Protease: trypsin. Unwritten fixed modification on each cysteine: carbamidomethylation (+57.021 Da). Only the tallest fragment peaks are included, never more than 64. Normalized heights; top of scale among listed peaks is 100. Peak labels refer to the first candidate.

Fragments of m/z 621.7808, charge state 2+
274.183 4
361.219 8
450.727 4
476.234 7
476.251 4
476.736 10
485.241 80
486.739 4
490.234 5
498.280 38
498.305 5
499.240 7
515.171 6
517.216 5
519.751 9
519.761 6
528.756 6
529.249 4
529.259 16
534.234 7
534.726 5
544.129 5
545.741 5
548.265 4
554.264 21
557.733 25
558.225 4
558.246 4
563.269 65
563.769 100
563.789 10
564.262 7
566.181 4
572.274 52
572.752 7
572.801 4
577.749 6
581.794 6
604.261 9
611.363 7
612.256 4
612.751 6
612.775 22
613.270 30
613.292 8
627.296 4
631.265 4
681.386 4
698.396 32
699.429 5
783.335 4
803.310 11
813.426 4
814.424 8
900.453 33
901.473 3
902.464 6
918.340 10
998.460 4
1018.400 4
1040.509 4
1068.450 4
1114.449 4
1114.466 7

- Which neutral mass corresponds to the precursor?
  Subtract 1.00728 from the m/z and multiply the result by 2: 1241.547 Da.

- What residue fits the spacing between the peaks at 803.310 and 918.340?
  A gap of 115.030 fits aspartate (D), residue mass 115.027.

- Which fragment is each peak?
  y2: 274.183
y3: 517.216
b9 2+: 534.726
y9 2+: 557.733
precursor-H3PO4 2+: 572.801
precursor-H2O 2+: 612.775
precursor-NH3 2+: 613.270
y4: 631.265
y6: 803.310
y7: 918.340
b9: 1068.450
y9: 1114.449

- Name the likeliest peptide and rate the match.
  KPVDGDNY(+79.97)VR [0.99]

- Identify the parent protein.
  Rapamycin-insensitive companion of mTOR (RICTOR, Q6R327), residues 856 to 865.

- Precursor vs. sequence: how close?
  Taking 621.7794 as the calculated m/z, the error equals +2.3 ppm.

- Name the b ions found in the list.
  b9.

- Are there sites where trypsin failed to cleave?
  None present.